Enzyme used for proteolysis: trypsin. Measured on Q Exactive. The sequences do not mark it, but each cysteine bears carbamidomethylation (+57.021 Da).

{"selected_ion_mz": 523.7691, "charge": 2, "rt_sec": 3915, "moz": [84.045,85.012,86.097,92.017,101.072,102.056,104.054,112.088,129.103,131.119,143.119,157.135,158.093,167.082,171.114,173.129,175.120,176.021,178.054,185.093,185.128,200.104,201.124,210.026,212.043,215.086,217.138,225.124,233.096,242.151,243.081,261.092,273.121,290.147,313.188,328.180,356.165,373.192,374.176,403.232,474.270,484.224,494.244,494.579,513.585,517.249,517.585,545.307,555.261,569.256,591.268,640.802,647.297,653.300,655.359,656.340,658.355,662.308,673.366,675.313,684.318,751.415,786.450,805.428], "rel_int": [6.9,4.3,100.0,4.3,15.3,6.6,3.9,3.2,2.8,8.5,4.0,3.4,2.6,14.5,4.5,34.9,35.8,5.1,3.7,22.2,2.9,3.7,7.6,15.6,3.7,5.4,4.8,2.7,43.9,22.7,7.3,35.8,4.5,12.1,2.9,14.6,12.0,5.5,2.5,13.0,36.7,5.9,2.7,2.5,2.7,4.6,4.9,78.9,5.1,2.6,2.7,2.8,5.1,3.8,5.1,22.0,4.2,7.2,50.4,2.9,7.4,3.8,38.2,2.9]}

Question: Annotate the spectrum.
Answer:
175.120	y1
290.147	y2
403.232	y3
474.270	y4
545.307	y5
673.366	y6
786.450	y7
261.092	b2
374.176	b3
158.093	y1-NH3
273.121	y2-NH3
655.359	y6-H2O
656.340	y6-NH3
328.180	y6-H2O²⁺
243.081	b2-H2O
356.165	b3-H2O
484.224	b4-H2O
555.261	b5-H2O
102.056	a1
233.096	a2
157.135	internal-AI-CO
185.128	internal-AI
200.104	internal-QA
242.151	internal-LQ
313.188	internal-LQA
373.192	internal-MLQ
84.045	imm E-H2O
86.097	imm L/I
101.072	imm Q
104.054	imm M
112.088	imm R-NH3

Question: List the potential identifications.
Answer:
1. EMLQAAIDR: 99%

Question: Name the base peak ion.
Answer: That's imm L/I at m/z 86.097, in other words the immonium ion of leucine or isoleucine.

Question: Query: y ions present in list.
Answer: y1, y2, y3, y4, y5, y6 and y7.

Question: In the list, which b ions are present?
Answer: b2 and b3.